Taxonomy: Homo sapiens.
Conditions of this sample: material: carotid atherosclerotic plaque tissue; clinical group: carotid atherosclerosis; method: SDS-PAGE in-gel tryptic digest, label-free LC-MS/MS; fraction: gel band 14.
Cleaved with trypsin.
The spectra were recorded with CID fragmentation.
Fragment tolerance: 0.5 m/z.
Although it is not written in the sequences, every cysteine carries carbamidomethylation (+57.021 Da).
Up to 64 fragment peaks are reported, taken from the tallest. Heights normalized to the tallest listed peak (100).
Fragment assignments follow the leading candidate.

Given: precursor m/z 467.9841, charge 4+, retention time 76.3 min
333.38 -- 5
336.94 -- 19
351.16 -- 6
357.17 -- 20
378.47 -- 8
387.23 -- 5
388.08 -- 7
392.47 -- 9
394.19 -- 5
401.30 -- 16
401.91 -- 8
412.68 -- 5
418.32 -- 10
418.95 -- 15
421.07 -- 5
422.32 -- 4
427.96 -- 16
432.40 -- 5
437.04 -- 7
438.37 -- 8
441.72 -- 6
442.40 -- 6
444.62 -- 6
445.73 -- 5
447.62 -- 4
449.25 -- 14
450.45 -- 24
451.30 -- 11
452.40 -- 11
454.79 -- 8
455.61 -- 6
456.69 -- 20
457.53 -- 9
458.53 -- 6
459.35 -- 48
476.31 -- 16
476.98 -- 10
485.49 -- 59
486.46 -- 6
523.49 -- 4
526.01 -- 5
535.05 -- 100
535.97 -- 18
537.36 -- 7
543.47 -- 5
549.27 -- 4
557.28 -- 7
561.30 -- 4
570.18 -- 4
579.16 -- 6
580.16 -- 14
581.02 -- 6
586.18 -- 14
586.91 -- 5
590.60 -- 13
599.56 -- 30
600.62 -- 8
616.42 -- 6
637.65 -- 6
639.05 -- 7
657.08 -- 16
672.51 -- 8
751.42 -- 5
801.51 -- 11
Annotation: b6^2 336.94; y9^3 or y6^2 357.17; b7^2 401.30; y8^2 485.49; y9^2 535.05; y5 549.27; b5 557.28; y10^2 599.56; y11^2 657.08; b7 801.51
Best candidate: (+27.99)-LKGTEDEVEKYSESVK (confidence 0.80) / LKGT(+27.99)EDEVEKYSESVK (confidence 0.05) / something else (confidence 0.15)
Organism: Homo sapiens
Neutral mass: 1867.907 Da